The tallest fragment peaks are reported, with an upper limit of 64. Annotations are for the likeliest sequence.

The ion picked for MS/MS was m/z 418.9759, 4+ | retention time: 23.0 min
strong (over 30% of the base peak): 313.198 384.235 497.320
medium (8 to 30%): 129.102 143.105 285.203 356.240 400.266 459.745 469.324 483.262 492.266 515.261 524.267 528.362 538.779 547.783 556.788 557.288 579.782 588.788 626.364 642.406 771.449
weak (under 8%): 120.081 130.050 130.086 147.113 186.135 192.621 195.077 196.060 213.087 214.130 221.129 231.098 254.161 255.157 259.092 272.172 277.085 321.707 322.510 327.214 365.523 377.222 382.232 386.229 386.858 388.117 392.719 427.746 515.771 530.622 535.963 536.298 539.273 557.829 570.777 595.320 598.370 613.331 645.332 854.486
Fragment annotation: 147.113 = y1 +K | 400.266 = y3 +PR | 528.362 = y4 +K | 642.406 = y5 +N | 321.707 = y5²⁺ | 771.449 = y6 +E | 386.229 = y6²⁺ | 459.745 = y7²⁺ +M[Oxidation] | 524.267 = y8²⁺ +E | 588.788 = y9²⁺ +E | 645.332 = y10²⁺ +L | 214.130 = b1 +[Carbamidomethyl]-R | 313.198 = b2 +V | 384.235 = b3 +A | 192.621 = b3²⁺ | 497.320 = b4 +L | 626.364 = b5 +E | 129.102 = y1-H2O | 130.086 = y1-NH3 | 377.222 = y6-H2O²⁺ | 854.486 = y7-CH4SO | 427.746 = y7-CH4SO²⁺ | 492.266 = y8-CH4SO²⁺ | 515.261 = y8-H2O²⁺ | 556.788 = y9-CH4SO²⁺ | 579.782 = y9-H2O²⁺ | 613.331 = y10-CH4SO²⁺ | 186.135 = a1 | 285.203 = a2 | 356.240 = a3 | 469.324 = a4 | 598.370 = a5 | 231.098 = internal-EE-CO | 254.161 = internal-PR | 259.092 = internal-EE | 277.085 = internal-EM[Oxidation] | 557.288 = y9-CH4SO²⁺ isotope
Candidate: [Carbamidomethyl]-RVALEEM[Oxidation]ENKPRK
Reliability: probable
Modifications: carbamidomethylation on the N-terminus and oxidation on M7
Elemental formula: C69H121N23O23S
Calculated monoisotopic mass: 1671.8726 Da
Cleavages seen: 11 of 12
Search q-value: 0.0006
Neutral mass: 1671.874 Da

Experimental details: Cleavage enzyme: trypsin. The instrument in this experiment was Orbitrap Exploris 480; ions were fragmented by HCD.